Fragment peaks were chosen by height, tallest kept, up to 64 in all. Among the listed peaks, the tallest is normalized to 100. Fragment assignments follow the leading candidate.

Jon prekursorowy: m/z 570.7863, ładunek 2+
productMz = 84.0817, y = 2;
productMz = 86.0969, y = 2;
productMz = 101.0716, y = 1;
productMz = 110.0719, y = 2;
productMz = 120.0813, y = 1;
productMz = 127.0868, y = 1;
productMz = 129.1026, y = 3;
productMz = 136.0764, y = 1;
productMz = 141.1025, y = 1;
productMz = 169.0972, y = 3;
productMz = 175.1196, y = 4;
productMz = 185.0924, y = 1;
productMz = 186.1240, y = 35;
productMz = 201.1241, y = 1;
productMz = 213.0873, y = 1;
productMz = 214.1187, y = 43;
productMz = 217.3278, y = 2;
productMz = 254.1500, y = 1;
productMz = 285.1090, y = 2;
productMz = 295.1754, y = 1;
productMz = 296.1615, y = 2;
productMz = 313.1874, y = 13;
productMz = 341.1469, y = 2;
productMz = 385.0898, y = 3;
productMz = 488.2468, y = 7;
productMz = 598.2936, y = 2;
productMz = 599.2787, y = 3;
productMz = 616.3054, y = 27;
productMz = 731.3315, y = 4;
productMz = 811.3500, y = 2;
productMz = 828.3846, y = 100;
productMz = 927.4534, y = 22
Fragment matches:
y7+ 828.3846
b2+ 214.1187
a2+ 186.1240
y5+ 616.3054
y8+ 927.4534
b3+ 313.1874
y4+ 488.2468
y6+ 731.3315
y1+ 175.1196
y5-NH3+ 599.2787
y5-H2O+ 598.2936
internal-PDQ 341.1469
b3-NH3+ 296.1615
b3-H2O+ 295.1754
internal-PD 213.0873
immonium Q 101.0716
internal-PS 185.0924
Call: NVVPDQPSER
Match confidence: 99%
Modifications: none | Chemical formula: C47H77N15O18 | Calculated mass: 1139.5571 Da | Precursor error: +0.8 ppm | Bond coverage: 6 of 9 | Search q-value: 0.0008 | Species: Homo sapiens

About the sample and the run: The origin of the sample is Homo sapiens. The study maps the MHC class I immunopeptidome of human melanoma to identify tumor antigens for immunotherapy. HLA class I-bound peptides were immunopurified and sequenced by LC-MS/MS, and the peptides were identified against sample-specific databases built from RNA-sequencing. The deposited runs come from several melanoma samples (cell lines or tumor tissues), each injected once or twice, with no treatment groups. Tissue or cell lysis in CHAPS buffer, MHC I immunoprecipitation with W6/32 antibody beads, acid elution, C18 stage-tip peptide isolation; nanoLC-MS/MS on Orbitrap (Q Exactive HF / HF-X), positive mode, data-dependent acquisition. Enzyme field: none; sample not digested.